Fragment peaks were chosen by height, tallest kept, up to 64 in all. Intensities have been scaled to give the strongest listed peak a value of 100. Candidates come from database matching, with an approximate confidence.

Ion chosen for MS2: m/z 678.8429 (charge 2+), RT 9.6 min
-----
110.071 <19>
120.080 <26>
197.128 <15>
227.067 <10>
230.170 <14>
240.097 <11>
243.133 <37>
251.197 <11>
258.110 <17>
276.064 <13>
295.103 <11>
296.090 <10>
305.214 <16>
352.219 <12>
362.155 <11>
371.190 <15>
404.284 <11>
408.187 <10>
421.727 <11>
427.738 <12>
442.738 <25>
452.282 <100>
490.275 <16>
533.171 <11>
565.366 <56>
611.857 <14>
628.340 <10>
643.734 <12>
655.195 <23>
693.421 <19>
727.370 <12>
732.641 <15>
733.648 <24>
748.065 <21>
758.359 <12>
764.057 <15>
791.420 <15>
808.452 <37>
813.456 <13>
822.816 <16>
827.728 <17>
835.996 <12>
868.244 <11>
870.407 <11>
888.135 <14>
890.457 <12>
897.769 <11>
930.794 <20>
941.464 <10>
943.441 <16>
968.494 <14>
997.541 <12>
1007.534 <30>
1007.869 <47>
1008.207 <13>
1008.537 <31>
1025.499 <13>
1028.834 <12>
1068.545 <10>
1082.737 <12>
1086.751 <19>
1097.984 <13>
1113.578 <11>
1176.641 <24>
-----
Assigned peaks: 452.282: b1 +(tmtpro)-F, 565.366: b2 +L, 693.421: b3 +Q, 808.452: b4 +D, 243.133: y2-H2O, 371.190: y3-H2O, 791.420: b4-NH3, 120.080: F immonium, 305.214: whole tag
Plausible peptides:
1) (tmtpro)-FLQDC(cam)QEL (95%)
Modified residues: a TMTpro tag on the N-terminus and carbamidomethylation on C5
Chemical formula: C53[13C]7H94N12[15N]2O19S
Error: -0.3 ppm
Bonds covered: 4 of 7
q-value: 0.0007
Termini: one end was not made by the enzyme
Stretches of unproven order: C5-L8

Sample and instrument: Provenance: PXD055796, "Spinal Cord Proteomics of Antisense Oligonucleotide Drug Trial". Sample origin: Homo sapiens. The sample: run type: fraction series; material: spinal cord tissue; extract: high-pH reversed-phase peptide fraction; fraction: 62. The protease here was trypsin. Which instrument and fragmentation? Orbitrap Astral and HCD.